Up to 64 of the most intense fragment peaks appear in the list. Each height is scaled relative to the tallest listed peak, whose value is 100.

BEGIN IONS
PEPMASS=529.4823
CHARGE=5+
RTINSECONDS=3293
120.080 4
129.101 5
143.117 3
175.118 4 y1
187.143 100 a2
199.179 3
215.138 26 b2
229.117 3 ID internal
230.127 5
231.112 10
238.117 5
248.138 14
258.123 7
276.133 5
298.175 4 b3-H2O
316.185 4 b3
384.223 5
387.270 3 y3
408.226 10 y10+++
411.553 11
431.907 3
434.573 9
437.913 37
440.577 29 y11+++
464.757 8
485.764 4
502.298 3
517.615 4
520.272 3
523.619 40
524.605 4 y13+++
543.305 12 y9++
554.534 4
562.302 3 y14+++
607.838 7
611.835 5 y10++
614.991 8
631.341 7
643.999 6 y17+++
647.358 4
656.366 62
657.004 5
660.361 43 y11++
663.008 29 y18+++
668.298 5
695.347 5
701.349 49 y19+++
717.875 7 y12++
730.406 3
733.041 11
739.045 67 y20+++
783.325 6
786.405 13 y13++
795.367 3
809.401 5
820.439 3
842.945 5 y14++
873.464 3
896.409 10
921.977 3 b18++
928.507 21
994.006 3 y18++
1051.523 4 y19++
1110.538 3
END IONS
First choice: TITIIDGSGTLHDPHGINREELVR (confidence 99%)
Elemental formula: C113H187N35O38
Precursor error: -0.9 ppm
Explained intensity: 55%
Bonds covered: 15 of 23
Protein's organism: Rhodotorula toruloides
Residues whose order the peaks leave open: T1-I2, S8-T10, G16-N18, R19-E21, L22-V23
Probable second peptide in the scan: QFPSAKPTVEDLVR [z=3] - b2 276.133, y4 502.298, y5 631.341, y6 730.406, y8 928.507

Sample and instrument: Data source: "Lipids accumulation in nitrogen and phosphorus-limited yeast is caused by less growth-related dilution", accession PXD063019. Species listed for the study: Yarrowia lipolytica and Rhodotorula toruloides. Sample conditions: strain: IFO0880; material: cells; method: label-free data-dependent acquisition, Orbitrap Fusion Lumos. Proteins were digested with trypsin. Peptide fragmentation: HCD.